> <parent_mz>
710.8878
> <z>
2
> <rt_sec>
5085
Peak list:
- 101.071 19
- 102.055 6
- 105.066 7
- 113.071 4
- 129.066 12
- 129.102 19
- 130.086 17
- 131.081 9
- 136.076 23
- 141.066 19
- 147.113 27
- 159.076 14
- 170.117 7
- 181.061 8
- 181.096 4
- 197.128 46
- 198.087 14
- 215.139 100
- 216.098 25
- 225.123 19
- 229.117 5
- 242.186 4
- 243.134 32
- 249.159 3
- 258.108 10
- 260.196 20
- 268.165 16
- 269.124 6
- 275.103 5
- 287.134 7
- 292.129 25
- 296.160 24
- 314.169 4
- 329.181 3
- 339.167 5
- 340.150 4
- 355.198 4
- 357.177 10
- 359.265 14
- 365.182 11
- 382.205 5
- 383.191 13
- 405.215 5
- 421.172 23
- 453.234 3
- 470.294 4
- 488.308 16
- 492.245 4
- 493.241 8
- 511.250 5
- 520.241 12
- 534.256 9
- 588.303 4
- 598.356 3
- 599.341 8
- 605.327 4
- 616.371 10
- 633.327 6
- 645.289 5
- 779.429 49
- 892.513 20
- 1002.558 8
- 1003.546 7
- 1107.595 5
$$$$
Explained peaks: y1 +K (147.113), y2 +L (260.196), y3 +V (359.265), y4 +E (488.308), y5 +Q (616.371), y6 +Y (779.429), y7 +I (892.513), y9 +SQ (1107.595), b2 +EL (243.134), b3 +A (314.169), y1-H2O (129.102), y1-NH3 (130.086), y2-H2O (242.186), y4-H2O (470.294), y5-H2O (598.356), y5-NH3 (599.341), y8-H2O (1002.558), y8-NH3 (1003.546), b2-H2O (225.123), b3-H2O (296.160), b4-H2O (383.191), b5-H2O (511.250), a1 (102.055), a2 (215.139), internal AS-CO (131.081), internal AS-H2O (141.066), internal AS (159.076), internal SQ-H2O (198.087), internal SQ (216.098), internal EV (229.117), internal QE (258.108), internal ASQ-H2O (269.124), internal ASQ (287.134), internal YQ (292.129), internal SQI (329.181), internal QEV-H2O (339.167), internal QEV (357.177), internal QIY (405.215), internal YQE (421.172), internal SQIY (492.245), internal YQEV (520.241), internal IYQE (534.256), immonium Q (101.071), immonium Y (136.076)
Likeliest peptide: ELASQIYQEVLK - 99%
Elemental formula: C64H105N15O21
Theoretical neutral mass: 1419.7609 Da
Error: +0.1 ppm
Backbone bonds with an ion: 9 of 11
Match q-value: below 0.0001
Source protein: DEAD-box ATP-dependent RNA helicase CshB (cshB, A0A0B6AA89)

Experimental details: The sample was obtained from Priestia megaterium NBRC 15308 = ATCC 14581. The sample: strain: NBRC 15308 (ATCC 14581). The digest was prepared with trypsin. Data acquired on Q Exactive.